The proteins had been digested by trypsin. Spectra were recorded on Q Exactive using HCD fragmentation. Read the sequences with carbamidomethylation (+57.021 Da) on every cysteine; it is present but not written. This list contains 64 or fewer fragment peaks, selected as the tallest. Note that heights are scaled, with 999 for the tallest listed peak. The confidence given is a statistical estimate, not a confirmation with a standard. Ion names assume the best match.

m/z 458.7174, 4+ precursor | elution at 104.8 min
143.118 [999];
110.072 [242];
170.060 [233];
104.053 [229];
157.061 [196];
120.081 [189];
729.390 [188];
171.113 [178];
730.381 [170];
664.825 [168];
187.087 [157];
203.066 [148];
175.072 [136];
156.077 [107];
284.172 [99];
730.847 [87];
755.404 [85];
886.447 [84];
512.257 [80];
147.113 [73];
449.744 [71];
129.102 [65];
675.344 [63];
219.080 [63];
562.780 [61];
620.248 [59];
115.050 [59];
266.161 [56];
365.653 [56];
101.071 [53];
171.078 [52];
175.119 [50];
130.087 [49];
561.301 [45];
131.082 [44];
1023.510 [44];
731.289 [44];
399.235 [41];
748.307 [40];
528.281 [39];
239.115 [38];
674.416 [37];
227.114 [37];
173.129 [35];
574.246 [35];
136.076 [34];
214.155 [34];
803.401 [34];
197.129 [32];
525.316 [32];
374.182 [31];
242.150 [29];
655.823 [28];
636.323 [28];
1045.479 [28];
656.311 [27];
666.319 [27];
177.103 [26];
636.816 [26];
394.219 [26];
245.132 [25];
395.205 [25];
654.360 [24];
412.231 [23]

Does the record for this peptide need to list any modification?
Modifications to report: none.

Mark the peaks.
mz,ion
101.071,imm(Q)
104.053,imm(M)
110.072,imm(H)
120.081,imm(F)
129.102,y1-H2O+
130.087,y1-NH3+
143.118,a2+
147.113,y1+
171.113,b2+
175.072,internal SD-CO
203.066,internal SD
214.155,internal IQ-CO
239.115,internal TH
242.150,internal IQ
266.161,y2-H2O+
284.172,y2+
394.219,y3-H2O+
395.205,y3-NH3+
412.231,y3+
512.257,y8++
525.316,y4+
562.780,y9++
654.360,y5+
655.823,y11-H2O++
656.311,y11-NH3++
664.825,y11++
755.404,y6+
886.447,y7+
1023.510,y8+

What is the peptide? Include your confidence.
GISDMGFTHMTEIQHK [0.99]

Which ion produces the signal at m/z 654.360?
mz=654.360; ion=y5+; description=the last 5 residues (EIQHK), charge 1+